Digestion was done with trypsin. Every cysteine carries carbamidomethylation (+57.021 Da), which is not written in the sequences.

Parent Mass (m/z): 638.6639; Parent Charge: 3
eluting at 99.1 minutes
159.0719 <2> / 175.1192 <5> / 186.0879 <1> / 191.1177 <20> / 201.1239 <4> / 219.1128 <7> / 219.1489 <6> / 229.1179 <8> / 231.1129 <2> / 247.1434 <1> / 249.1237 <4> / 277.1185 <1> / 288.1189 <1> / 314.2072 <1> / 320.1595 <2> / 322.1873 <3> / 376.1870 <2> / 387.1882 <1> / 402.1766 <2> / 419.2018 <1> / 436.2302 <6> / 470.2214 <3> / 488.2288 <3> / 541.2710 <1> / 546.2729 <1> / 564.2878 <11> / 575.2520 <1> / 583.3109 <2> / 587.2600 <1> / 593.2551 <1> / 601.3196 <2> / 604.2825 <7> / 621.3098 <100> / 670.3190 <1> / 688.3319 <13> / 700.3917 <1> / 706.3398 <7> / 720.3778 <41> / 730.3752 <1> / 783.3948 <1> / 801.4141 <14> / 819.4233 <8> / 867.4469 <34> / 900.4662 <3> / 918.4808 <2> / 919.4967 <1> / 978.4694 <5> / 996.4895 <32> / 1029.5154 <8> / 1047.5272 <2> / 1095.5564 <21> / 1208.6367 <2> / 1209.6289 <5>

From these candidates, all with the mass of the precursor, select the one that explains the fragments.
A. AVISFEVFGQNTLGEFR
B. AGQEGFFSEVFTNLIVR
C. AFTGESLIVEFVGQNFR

Choice C, AFTGESLIVEFVGQNFR.

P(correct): 0.99
Assigned peaks: 175.1192 -> y1 | 186.0879 -> internal GQ | 191.1177 -> a2 | 201.1239 -> internal SL | 219.1128 -> b2 | 219.1489 -> internal FV-CO | 229.1179 -> internal VE | 231.1129 -> internal FT-H2O | 247.1434 -> internal FV | 249.1237 -> internal FT | 277.1185 -> internal EF | 288.1189 -> internal TGE | 314.2072 -> internal SLI | 320.1595 -> b3 | 322.1873 -> y2 | 376.1870 -> internal VEF | 387.1882 -> internal GESL | 419.2018 -> y3-NH3 | 436.2302 -> y3 | 564.2878 -> y4 | 593.2551 -> b6 | 604.2825 -> y5-NH3 | 621.3098 -> y5 | 688.3319 -> b7-H2O | 706.3398 -> b7 | 720.3778 -> y6 | 801.4141 -> b8-H2O | 819.4233 -> b8 | 867.4469 -> y7 | 978.4694 -> y8-H2O | 996.4895 -> y8 | 1029.5154 -> b10-H2O | 1047.5272 -> b10 | 1095.5564 -> y9 | 1208.6367 -> y10